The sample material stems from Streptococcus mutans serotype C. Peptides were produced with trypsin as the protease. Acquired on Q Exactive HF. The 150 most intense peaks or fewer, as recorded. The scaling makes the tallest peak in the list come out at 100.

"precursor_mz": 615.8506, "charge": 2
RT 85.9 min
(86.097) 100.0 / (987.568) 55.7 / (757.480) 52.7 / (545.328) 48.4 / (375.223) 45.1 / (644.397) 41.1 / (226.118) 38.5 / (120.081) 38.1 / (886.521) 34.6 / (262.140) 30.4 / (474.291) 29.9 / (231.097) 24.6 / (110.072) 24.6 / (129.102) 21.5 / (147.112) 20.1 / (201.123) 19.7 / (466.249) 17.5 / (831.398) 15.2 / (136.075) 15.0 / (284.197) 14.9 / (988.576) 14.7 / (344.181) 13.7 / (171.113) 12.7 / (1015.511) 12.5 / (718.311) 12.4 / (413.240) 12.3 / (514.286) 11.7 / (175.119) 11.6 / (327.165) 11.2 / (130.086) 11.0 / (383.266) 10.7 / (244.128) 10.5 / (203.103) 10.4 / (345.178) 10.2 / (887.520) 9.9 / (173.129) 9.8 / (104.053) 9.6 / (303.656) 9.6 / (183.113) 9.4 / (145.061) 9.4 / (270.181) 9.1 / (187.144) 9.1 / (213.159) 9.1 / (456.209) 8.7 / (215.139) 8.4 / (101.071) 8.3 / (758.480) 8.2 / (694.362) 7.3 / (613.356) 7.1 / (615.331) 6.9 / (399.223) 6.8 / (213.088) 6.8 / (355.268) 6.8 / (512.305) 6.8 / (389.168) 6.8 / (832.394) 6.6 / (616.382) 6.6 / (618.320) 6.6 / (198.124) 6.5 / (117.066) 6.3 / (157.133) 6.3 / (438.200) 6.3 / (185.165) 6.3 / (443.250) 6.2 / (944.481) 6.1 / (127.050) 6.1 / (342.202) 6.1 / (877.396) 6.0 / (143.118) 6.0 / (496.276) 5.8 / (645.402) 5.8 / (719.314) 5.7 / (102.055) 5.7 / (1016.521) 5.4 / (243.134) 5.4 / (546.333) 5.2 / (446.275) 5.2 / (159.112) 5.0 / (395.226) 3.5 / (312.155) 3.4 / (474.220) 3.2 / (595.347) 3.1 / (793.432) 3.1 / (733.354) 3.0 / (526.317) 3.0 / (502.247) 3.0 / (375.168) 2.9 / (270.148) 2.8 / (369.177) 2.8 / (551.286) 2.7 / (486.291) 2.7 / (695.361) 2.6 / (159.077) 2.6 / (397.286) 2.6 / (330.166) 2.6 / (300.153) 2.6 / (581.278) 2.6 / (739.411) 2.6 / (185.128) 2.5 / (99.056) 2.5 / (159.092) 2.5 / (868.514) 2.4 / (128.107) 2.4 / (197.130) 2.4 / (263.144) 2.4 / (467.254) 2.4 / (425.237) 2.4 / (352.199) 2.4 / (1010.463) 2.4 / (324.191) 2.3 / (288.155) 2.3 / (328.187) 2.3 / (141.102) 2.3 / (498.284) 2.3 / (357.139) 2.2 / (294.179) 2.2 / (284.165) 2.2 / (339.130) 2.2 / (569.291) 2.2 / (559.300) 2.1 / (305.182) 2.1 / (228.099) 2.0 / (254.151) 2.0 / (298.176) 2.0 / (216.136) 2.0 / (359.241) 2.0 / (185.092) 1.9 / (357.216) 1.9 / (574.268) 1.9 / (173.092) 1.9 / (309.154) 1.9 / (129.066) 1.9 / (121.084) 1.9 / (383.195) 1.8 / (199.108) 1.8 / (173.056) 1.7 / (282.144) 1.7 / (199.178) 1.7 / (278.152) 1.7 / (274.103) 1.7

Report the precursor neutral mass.
Result 1229.687 Da; calc: (m/z − 1.00728) × 2.

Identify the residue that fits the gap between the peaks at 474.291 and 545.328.
That is a gap of 71.037, so it matches alanine (A) (residue mass 71.037).

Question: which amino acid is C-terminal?
K (lysine).

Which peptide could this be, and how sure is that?
1. GSVTELVAVLDK	99%

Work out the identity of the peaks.
L/I immonium = 86.097, y9 = 987.568, y7 = 757.480, y5 = 545.328, y3 = 375.223, y6 = 644.397, b3-H2O = 226.118, y8 = 886.521, y2 = 262.140, y4 = 474.291, internal-TE = 231.097, y1-H2O = 129.102, y1 = 147.112, internal-VT = 201.123, internal-LVA = 284.197, y9 M+1 = 988.576, internal-TEL = 344.181, internal-VA = 171.113, internal-ELVA = 413.240, b4-H2O = 327.165, y1-NH3 = 130.086, internal-LVAV = 383.266, b3 = 244.128, internal-TE-CO = 203.103, b4 = 345.178, y8 M+1 = 887.520, internal-VT-CO = 173.129, internal-VT-H2O = 183.113, b2 = 145.061, internal-VAV = 270.181, internal-LV = 213.159, b5-H2O = 456.209, internal-EL-CO = 215.139, y7 M+1 = 758.480, internal-AVLD = 399.223, internal-TE-H2O = 213.088, a2 = 117.066, internal-LV-CO = 185.165, internal-VTEL = 443.250, b2-H2O = 127.050, internal-ELV = 342.202, internal-VA-CO = 143.118, y6 M+1 = 645.402, E immonium = 102.055, internal-EL = 243.134, y5 M+1 = 546.333, internal-VTE-H2O = 312.155, b5 = 474.220, internal-VTE = 330.166, y8-H2O = 868.514, y2 M+1 = 263.144, internal-ELV-H2O = 324.191, internal-SVT = 288.155, internal-VLD = 328.187, b6-H2O = 569.291, a3 = 216.136, y3-H2O = 357.216

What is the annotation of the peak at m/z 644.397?
The identity of the m/z 644.397 peak is y6: the last 6 residues (VAVLDK), charge 1+.

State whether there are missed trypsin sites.
Missed cleavages: none.

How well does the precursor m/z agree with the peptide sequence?
The expected m/z is 615.8506, making the error -0.1 ppm.